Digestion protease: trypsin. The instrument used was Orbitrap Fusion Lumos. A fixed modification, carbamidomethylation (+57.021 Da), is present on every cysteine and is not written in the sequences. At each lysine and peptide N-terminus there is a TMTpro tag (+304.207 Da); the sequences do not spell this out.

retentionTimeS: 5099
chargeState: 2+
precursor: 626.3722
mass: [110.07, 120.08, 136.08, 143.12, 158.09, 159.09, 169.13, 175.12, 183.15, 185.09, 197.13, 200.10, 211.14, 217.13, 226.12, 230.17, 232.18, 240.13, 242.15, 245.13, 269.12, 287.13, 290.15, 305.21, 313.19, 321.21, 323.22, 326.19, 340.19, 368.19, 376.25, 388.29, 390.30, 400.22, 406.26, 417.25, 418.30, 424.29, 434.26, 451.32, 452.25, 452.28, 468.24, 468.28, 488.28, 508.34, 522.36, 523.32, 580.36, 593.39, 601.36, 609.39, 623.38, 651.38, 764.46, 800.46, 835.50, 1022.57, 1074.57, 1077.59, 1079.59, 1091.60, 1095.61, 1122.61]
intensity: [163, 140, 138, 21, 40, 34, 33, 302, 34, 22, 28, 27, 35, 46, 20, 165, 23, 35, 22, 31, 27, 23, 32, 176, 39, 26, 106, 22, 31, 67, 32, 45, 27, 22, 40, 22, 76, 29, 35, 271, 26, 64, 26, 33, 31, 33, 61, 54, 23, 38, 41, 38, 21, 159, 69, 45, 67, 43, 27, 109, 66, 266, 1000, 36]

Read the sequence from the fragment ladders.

Taking the precursor at m/z 626.3722 with its charge of 2+, we get a neutral mass of 1250.730 Da.

y ions read from the C-terminal end; the starting point is water plus a proton (19.018):
y1 175.12: +156.10 = R
y3 417.25: +242.13 = a gap, perhaps E + L/I
y4 488.28: +71.03 = A
y5 601.36: +113.08 = L/I
y7 800.46: +199.10 = a gap, perhaps A + Q
MH+ minus the last y ion: 451.28 = F with the terminal +304.21

The b-ion series, read from the N-terminus, with a start of 1.007 (one proton):
b1 452.28: +451.27 = F with the terminal +304.21
b2 523.32: +71.04 = A
b3 651.38: +128.06 = Q
b4 764.46: +113.08 = L/I
b5 835.50: +71.04 = A
Step from the final b ion to the whole peptide (MH+ - H2O): 398.23 = a gap, not read here

That gives FAQLA[gap 242.13]R; these steps do not settle the rest. Leu and Ile weigh the same, so both are written L.

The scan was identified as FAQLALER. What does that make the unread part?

242.13 = LE (calculated 242.127)
The whole peptide comes to 1250.731 Da, against 1250.730 measured.

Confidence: confident, 99%
Ions assigned: 175.12 [y1] | 305.21 [whole tag] | 651.38 [b3] | 120.08 [imm. F] | 764.46 [b4] | 835.50 [b5] | 452.28 [b1] | 523.32 [b2] | 800.46 [y7] | 601.36 [y5] | 158.09 [y1-17] | 313.19 [int. AQL] | 488.28 [y4] | 424.29 [a1] | 287.13 [y2-17] | 417.25 [y3] | 400.22 [y3-17] | 623.38 [a3]